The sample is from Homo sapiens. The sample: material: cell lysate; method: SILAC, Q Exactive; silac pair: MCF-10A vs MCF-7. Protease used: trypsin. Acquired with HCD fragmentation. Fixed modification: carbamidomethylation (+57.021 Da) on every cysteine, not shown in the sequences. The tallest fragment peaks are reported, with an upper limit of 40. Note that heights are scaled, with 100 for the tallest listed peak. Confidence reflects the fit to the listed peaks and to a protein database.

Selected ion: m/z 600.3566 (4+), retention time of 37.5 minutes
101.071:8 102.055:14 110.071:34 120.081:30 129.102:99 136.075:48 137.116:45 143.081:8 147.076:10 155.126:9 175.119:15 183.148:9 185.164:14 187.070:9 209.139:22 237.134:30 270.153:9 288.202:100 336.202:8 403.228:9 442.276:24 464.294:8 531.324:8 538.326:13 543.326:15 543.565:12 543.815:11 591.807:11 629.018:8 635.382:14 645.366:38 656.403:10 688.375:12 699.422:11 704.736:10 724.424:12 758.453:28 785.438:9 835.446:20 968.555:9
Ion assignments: 175.119 y1 +R, 288.202 y2 +I, 403.228 y3 +D, 531.324 y4 +K, 645.366 y5 +N, 758.453 y6 +I, 635.382 y11++, 699.422 y12++ +K, 724.424 y18+++, 543.565 y18++++, 464.294 b4, 209.139 internal VH-CO, 237.134 internal VH, 336.202 internal VHV, 110.071 immonium H, 120.081 immonium F, 136.075 immonium Y, 543.815 y18++++ isotope
Candidate peptides:
  KVHVIFNYKGKNVLINKDIR, 99%
Monoisotopic mass: 2397.4009 Da
Matched intensity: 54%
Protein: Calreticulin (CALR, P27797)
Order taken from the database: K1-V2, H3-V4, I5-Y8, G10-L14